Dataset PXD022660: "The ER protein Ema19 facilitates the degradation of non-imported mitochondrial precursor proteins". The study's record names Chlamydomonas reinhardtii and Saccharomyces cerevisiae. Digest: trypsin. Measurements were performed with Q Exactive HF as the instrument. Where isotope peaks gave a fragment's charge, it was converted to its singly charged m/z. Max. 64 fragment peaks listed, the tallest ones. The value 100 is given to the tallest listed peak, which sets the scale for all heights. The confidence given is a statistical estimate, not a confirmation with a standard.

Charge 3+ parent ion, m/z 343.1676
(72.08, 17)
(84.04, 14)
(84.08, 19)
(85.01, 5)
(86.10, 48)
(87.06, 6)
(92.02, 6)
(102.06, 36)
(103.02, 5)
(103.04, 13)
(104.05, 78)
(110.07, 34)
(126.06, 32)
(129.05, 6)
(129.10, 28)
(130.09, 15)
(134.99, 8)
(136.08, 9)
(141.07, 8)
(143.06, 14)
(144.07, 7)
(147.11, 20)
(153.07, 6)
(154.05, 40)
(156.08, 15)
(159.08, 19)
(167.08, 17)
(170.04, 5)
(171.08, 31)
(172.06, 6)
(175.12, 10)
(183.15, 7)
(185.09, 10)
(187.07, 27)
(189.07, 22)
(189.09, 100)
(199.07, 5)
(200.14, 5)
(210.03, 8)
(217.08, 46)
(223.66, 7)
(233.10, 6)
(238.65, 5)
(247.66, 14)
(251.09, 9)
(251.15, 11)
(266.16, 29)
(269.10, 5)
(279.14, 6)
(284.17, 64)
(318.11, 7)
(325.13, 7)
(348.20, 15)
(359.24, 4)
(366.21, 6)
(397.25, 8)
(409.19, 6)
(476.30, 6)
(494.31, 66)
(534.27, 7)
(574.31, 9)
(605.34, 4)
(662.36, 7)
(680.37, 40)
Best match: SEMGEPIHK - confident
Theoretical neutral mass: 1026.4804 Da; Share of listed intensity explained: 68%; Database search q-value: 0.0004; Species: Saccharomyces cerevisiae; Order not fixed by the main ion series: S1-E2, G4-E5
Marked peaks:
(72.08, 17) "unassigned"
(84.04, 14) "imm(E-H2O)"
(84.08, 19) "imm(K-NH3)"
(85.01, 5) "unassigned"
(86.10, 48) "imm(L/I)"
(87.06, 6) "unassigned"
(92.02, 6) "unassigned"
(102.06, 36) "imm(E)"
(103.02, 5) "unassigned"
(103.04, 13) "unassigned"
(104.05, 78) "imm(M)"
(110.07, 34) "imm(H)"
(126.06, 32) "unassigned"
(129.05, 6) "unassigned"
(129.10, 28) "y1-H2O"
(130.09, 15) "y1-NH3"
(134.99, 8) "unassigned"
(136.08, 9) "unassigned"
(141.07, 8) "unassigned"
(143.06, 14) "unassigned"
(144.07, 7) "unassigned"
(147.11, 20) "y1"
(153.07, 6) "unassigned"
(154.05, 40) "unassigned"
(156.08, 15) "unassigned"
(159.08, 19) "GE-CO internal"
(167.08, 17) "unassigned"
(170.04, 5) "unassigned"
(171.08, 31) "unassigned"
(172.06, 6) "unassigned"
(175.12, 10) "unassigned"
(183.15, 7) "unassigned"
(185.09, 10) "unassigned"
(187.07, 27) "GE internal"
(189.07, 22) "MG internal"
(189.09, 100) "a2"
(199.07, 5) "b2-H2O"
(200.14, 5) "unassigned"
(210.03, 8) "unassigned"
(217.08, 46) "b2"
(223.66, 7) "unassigned"
(233.10, 6) "unassigned"
(238.65, 5) "unassigned"
(247.66, 14) "y4²⁺"
(251.09, 9) "unassigned"
(251.15, 11) "IH internal"
(266.16, 29) "y2-H2O"
(269.10, 5) "unassigned"
(279.14, 6) "unassigned"
(284.17, 64) "y2"
(318.11, 7) "EMG internal"
(325.13, 7) "unassigned"
(348.20, 15) "PIH internal"
(359.24, 4) "unassigned"
(366.21, 6) "unassigned"
(397.25, 8) "y3"
(409.19, 6) "unassigned"
(476.30, 6) "y4-H2O"
(494.31, 66) "y4"
(534.27, 7) "unassigned"
(574.31, 9) "unassigned"
(605.34, 4) "y5-H2O"
(662.36, 7) "y6-H2O"
(680.37, 40) "y6"